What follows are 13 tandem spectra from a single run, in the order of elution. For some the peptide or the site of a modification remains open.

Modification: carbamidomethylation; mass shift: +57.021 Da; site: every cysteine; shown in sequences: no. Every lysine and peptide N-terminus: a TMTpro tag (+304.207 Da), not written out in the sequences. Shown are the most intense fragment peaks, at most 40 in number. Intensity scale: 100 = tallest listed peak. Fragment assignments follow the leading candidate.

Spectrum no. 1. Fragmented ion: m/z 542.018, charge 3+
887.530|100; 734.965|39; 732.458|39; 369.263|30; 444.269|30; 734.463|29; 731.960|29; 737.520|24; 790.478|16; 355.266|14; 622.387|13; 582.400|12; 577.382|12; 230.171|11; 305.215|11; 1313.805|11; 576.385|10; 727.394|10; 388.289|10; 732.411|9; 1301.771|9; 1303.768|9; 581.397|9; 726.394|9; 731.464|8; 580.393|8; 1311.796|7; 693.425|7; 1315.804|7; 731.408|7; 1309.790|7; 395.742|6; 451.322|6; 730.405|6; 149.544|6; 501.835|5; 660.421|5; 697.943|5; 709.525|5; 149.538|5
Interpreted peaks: 305.215: cleaved tag; 369.263: b1^2; 395.742: y5^2; 444.269: y6^2; 451.322: y1; 501.835: b4^2; 622.387: y3; 693.425: y4; 709.525: a1; 737.520: b1; 790.478: y5; 887.530: y6
Peptide: KPPAGNK
Posterior probability: 99%

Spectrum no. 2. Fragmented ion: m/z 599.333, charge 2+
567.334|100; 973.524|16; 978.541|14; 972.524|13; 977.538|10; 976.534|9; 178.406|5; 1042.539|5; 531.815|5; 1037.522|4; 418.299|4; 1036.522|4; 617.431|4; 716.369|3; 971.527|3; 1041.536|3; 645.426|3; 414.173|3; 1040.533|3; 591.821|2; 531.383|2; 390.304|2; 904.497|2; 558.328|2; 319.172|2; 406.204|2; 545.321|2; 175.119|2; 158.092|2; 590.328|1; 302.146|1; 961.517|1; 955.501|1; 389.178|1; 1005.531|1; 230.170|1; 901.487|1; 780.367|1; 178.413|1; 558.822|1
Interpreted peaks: 158.092: y1-17; 175.119: y1; 302.146: y3-17; 319.172: y3; 389.178: y4-17; 390.304: a1; 406.204: y4; 418.299: b1; 531.383: b2; 567.334: parent-64^2; 590.328: parent-18^2; 617.431: a3; 645.426: b3; 716.369: y7-64; 780.367: y7; 1005.531: b7-18
Peptide: ILNM[+15.9949]SSGR
Posterior probability: 90%

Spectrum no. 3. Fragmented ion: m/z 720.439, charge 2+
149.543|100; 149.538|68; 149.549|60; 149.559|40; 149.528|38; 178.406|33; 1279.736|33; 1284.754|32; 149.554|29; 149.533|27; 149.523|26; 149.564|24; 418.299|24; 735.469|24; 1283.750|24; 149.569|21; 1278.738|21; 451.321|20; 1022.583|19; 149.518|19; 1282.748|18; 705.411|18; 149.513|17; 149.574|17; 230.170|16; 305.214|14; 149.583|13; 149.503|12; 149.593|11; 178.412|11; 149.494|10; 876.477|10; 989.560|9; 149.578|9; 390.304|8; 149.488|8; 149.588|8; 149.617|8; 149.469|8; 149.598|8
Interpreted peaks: 305.214: cleaved tag; 390.304: a1; 418.299: b1; 451.321: y1; 705.411: b4; 735.469: y4; 876.477: b6; 989.560: b7; 1022.583: y7
Peptide: ITADGNLK
Posterior probability: 90%

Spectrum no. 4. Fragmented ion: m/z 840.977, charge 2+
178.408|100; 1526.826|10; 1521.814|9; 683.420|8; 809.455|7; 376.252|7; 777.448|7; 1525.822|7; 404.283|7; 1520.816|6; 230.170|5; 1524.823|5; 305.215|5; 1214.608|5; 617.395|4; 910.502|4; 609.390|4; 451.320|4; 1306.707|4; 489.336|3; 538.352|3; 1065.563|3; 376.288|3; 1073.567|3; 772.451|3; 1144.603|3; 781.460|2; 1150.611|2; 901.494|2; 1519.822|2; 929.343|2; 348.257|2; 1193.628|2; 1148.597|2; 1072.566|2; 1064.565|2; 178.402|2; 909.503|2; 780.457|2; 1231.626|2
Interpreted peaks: 305.215: cleaved tag; 348.257: a1; 376.252: b1; 451.320: y1; 489.336: b2; 538.352: y2; 609.390: y3; 617.395: b3; 772.451: y4; 780.457: b4; 901.494: y5; 909.503: b5; 1064.565: y6; 1072.566: b6
Peptide: ALQYEYASK
Posterior probability: 99%

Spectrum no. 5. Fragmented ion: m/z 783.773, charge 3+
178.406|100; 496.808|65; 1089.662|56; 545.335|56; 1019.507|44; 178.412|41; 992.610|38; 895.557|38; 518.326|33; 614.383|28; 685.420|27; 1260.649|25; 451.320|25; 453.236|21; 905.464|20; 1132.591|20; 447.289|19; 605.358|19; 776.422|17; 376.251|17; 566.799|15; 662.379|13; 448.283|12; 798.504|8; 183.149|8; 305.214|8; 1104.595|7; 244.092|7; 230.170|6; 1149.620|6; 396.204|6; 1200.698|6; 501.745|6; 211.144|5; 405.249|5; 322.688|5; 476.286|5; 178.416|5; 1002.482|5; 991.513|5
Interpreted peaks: 183.149: internal-PL-28; 211.144: internal-PL; 244.092: internal-NE; 305.214: cleaved tag; 376.251: b1; 405.249: internal-PPPL; 447.289: b2; 448.283: y5^2; 451.320: y1; 476.286: internal-PPPLA; 496.808: y6^2; 518.326: b3; 545.335: y7^2; 605.358: b4; 614.383: y2; 662.379: b5; 685.420: y3; 776.422: b6; 798.504: y4; 895.557: y5; 905.464: b7; 991.513: a8; 992.610: y6; 1002.482: b8-17; 1019.507: b8; 1089.662: y7; 1104.595: a9; 1132.591: b9; 1200.698: y8-17; 1260.649: b10
Peptide: AAASGNENIQPPPLAYK
Posterior probability: 99%

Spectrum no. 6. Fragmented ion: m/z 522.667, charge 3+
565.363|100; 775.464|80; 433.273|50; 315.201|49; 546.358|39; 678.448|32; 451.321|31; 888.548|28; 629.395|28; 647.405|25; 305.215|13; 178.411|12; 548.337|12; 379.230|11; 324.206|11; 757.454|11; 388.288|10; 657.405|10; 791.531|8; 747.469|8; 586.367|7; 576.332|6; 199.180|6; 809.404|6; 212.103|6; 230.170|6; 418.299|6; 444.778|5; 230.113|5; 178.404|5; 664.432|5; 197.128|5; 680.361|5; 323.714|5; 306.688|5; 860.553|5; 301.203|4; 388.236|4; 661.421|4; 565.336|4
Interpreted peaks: 212.103: internal-TQ-18; 230.113: internal-TQ; 305.215: cleaved tag; 433.273: b1; 451.321: y1; 546.358: b2; 548.337: y2-17; 565.363: y2; 629.395: b3-18; 647.405: b3; 661.421: y3-17; 678.448: y3; 747.469: a4; 757.454: b4-18; 775.464: b4; 791.531: y4; 860.553: a5; 888.548: b5
Peptide: QLTQLINK
Posterior probability: 99%
Likely co-fragmented peptide: LM[+15.9949]DEVAGIVAAR/3 at m/z 522.29, with 565.336: b2; 586.367: y6; 657.405: y7; 680.361: b3; 809.404: b4

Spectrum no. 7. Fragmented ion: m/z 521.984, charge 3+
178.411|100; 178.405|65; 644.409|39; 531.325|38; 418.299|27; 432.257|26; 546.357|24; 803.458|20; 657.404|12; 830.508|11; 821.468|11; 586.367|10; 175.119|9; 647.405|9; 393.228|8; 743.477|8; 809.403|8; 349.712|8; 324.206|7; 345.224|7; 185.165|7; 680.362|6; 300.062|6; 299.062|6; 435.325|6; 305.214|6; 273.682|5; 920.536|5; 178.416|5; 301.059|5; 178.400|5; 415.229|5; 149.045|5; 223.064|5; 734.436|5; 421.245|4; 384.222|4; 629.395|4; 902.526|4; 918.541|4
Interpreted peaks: 175.119: y1; 305.214: cleaved tag; 345.224: y3; 415.229: y4-17; 418.299: b1; 432.257: y4; 531.325: y5; 546.357: b2; 629.395: b3-18; 644.409: y6; 647.405: b3; 734.436: b4; 743.477: y7; 803.458: b5-18; 821.468: b5; 830.508: y8; 902.526: b6-18; 920.536: b6
Peptide: LQTSSVLVSGLR
Posterior probability: 99%
Likely co-fragmented peptide: LM[+15.9949]DEVAGIVAAR/3 at m/z 522.29, with 586.367: y6; 657.404: y7; 680.362: b3; 809.403: b4

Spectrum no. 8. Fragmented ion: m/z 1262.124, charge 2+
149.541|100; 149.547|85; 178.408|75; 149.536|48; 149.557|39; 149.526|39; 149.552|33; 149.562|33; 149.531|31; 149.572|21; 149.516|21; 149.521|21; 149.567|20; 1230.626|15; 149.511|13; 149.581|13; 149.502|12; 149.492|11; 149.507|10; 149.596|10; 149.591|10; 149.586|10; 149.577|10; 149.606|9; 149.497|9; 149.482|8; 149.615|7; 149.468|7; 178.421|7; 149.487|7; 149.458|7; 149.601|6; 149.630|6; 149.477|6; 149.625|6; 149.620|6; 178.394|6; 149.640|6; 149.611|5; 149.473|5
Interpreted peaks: none
Peptide: GCLLIAEM[+15.9949]SSTGSLATGDYTR
Posterior probability: 60%

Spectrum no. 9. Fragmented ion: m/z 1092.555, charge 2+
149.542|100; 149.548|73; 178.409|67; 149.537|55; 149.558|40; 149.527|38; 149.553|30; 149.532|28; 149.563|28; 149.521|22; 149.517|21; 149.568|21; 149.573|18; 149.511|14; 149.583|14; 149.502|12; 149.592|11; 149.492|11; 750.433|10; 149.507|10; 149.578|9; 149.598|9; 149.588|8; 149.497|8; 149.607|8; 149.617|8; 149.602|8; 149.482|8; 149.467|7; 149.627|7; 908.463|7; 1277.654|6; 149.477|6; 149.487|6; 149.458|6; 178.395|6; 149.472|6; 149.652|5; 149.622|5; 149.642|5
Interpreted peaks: 750.433: y4; 908.463: b5
Peptide: WCGSIPWQDPDSK
Posterior probability: 60%

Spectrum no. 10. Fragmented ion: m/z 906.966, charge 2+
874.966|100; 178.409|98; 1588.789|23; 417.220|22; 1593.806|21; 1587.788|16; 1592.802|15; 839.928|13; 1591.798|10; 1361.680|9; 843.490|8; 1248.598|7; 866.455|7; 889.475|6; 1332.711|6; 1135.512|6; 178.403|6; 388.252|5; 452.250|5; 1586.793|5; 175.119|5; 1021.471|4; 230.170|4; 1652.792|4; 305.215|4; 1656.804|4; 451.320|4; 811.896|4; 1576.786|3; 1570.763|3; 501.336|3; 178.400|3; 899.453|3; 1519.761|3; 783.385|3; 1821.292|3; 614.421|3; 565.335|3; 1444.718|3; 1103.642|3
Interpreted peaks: 175.119: y1; 305.215: cleaved tag; 417.220: y3; 452.250: b1; 501.336: b2-64; 565.335: b2; 614.421: b3-64; 843.490: b5-64; 874.966: parent-64^2; 889.475: b5-18; 1021.471: y8; 1103.642: b7-64; 1135.512: y9; 1248.598: y10; 1332.711: b9-64; 1361.680: y11
Peptide: M[+15.9949]LLNDFLNDQNR
Posterior probability: 90%

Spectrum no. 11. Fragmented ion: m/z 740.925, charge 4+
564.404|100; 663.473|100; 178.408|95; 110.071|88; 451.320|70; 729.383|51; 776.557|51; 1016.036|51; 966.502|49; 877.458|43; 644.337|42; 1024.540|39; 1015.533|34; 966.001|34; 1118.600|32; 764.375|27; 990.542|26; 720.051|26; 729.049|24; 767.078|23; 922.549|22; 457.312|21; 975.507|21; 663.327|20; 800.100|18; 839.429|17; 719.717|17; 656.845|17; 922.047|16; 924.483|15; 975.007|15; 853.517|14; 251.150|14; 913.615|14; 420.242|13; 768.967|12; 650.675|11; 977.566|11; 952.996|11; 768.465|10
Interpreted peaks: 110.071: imm H; 251.150: internal-IH; 420.242: b1; 451.320: y1; 457.312: y5^2; 564.404: y2; 656.845: b9^2; 663.327: b3; 663.473: y3; 729.049: b17^3; 729.383: b17^3 isotope; 764.375: b4; 768.465: y11^2; 768.967: y11^2 isotope; 776.557: y4; 839.429: b12^2; 853.517: y13^2; 877.458: b5; 913.615: y5; 922.047: y14^2; 922.549: y14^2 isotope; 924.483: b14^2; 966.001: b15-18^2; 966.502: b15-18^2 isotope; 975.007: b15^2; 975.507: b15^2 isotope; 977.566: y15-17^2; 990.542: b6; 1015.533: b16-18^2; 1016.036: b16-17^2; 1024.540: b16^2; 1118.600: b7
Peptide: DQDTLIQHGIHDGLTVHLVIK
Posterior probability: 99%

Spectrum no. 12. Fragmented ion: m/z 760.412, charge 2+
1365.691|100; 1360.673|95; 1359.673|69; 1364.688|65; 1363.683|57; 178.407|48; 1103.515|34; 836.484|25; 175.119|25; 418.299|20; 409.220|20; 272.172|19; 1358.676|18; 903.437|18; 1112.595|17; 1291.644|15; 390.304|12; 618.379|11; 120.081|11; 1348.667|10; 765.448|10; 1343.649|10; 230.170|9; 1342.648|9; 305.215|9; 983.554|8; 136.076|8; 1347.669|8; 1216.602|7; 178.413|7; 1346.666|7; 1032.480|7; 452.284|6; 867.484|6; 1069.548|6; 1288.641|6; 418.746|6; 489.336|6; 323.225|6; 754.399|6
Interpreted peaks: 120.081: imm F; 175.119: y1; 272.172: y2; 305.215: cleaved tag; 452.284: b1
Peptide: FWAELAPEPR
Posterior probability: 90%
Likely co-fragmented peptide: IAEFAFEYAR/2 at m/z 760.91, with 409.220: y3; 489.336: b2; 618.379: b3; 765.448: b4; 836.484: b5; 903.437: y7; 983.554: b6; 1032.480: y8; 1103.515: y9; 1112.595: b7

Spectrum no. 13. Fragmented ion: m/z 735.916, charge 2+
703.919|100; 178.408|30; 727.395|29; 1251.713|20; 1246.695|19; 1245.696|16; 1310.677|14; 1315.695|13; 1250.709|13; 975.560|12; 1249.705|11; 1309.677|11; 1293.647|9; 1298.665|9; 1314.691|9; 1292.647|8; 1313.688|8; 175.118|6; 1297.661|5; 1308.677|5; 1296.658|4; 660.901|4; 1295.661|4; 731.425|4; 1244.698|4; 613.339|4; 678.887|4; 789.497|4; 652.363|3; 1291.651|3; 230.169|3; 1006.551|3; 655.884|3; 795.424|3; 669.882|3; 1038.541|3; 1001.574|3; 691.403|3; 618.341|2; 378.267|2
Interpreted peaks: 175.118: y1; 378.267: a1; 618.341: b3-64; 703.919: parent-64^2; 727.395: parent-17^2; 731.425: b4-64; 789.497: y6; 795.424: b4; 1001.574: y8-64; 1006.551: b6-64
Peptide: TM[+15.9949]EIFQLLR
Posterior probability: 90%

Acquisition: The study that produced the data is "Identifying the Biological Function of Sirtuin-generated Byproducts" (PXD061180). The sample under study is from Homo sapiens. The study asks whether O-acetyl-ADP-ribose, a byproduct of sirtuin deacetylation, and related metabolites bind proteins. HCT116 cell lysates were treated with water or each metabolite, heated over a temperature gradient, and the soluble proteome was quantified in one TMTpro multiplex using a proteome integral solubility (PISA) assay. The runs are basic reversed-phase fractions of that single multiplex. The sample: strain: HCT116; material: cell lysate; extract: soluble fraction after 48-58 °C heat gradient; multiplexed treatments: water control, O-acetyl-ADP-ribose, ADP-ribose, nicotinamide, NAD, AMP (1 mM each). Enzymatic digestion was performed using trypsin. The instrument was Orbitrap Fusion Lumos, and the fragmentation method was HCD.